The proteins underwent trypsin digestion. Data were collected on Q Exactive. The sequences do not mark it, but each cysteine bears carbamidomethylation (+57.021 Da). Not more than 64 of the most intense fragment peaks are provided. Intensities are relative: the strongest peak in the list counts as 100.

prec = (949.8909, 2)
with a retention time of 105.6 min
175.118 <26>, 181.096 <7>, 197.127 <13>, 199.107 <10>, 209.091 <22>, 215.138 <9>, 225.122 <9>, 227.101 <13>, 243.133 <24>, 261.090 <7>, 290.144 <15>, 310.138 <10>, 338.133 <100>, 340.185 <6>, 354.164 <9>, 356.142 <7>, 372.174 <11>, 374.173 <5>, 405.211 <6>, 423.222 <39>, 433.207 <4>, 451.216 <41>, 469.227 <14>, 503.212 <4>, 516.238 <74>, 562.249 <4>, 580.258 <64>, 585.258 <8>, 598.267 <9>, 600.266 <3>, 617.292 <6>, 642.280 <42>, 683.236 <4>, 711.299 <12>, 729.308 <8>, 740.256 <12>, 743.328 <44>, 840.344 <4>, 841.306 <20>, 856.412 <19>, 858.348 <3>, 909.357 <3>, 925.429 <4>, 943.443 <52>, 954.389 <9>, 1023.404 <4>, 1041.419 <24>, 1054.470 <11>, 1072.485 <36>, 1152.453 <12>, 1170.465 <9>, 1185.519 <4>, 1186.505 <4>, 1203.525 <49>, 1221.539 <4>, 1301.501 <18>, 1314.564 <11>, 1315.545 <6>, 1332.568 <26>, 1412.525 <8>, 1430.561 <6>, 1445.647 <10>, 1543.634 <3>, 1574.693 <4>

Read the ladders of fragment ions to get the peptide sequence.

The precursor m/z of 949.8909 at charge 2+ translates to a neutral mass of 1897.767 Da.

Reading the y ions from the C-terminus, with water plus a proton (19.018) as the start:
y1 175.118: +156.100 = R
y2 290.144: +115.026 = D
y4 516.238: +226.094 = a gap that may be E + P (this step gives no order)
y5 683.236: +166.998 = S(+79.97)
y6 740.256: +57.020 = G
y7 841.306: +101.050 = T
y8 954.389: +113.083 = L/I
y9 1041.419: +87.030 = S
y10 1170.465: +129.046 = E
y11 1301.501: +131.036 = M
y13 1543.634: +242.133 = a gap that may be E + L/I, or K + N (this step gives no order)
The gap from the last y ion to the whole peptide (MH+) is 355.14, which corresponds to residues left unassigned

The b series goes from the N-terminus, and its starting value is a proton (1.007):
b2 227.101: +226.094 = a gap that may be E + P (this step gives no order)
b3 356.142: +129.041 = E
b4 469.227: +113.085 = L/I
b5 598.267: +129.040 = E
b6 729.308: +131.041 = M
b7 858.348: +129.040 = E

So far the sequence reads [226.094]ELEMESLTGS(ph)[226.094]DR, with masses in place of the unread parts. Any L could be I.

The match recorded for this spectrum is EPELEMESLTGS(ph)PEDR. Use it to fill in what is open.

- EP: calculated 226.095, observed 226.094
- PE: calculated 226.095, observed 226.094
Its calculated mass is 1897.765 Da, and the precursor gives 1897.767.

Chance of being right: 99%
Fragment matches:
175.118 y1
197.127 LT-18 internal
199.107 a2
209.091 b2-18
215.138 LT internal
225.122 EL-18 internal
227.101 b2
243.133 EL internal
261.090 EM internal
290.144 y2
338.133 b3-18
340.185 PEL internal
354.164 ELE-18 internal
356.142 b3
372.174 ELE internal
374.173 LEM internal
451.216 b4-18
469.227 b4
503.212 ELEM internal
516.238 y4
580.258 b5-18
585.258 y5-98
598.267 b5
600.266 PELEM internal
642.280 y6-98
683.236 y5
711.299 b6-18
729.308 b6
740.256 y6
743.328 y7-98
840.344 b7-18
841.306 y7
856.412 y8-98
858.348 b7
943.443 y9-98
954.389 y8
1023.404 y9-18
1041.419 y9
1072.485 y10-98
1152.453 y10-18
1170.465 y10
1203.525 y11-98
1301.501 y11
1332.568 y12-98
1412.525 y12-18
1445.647 y13-98
1543.634 y13
1574.693 y14-98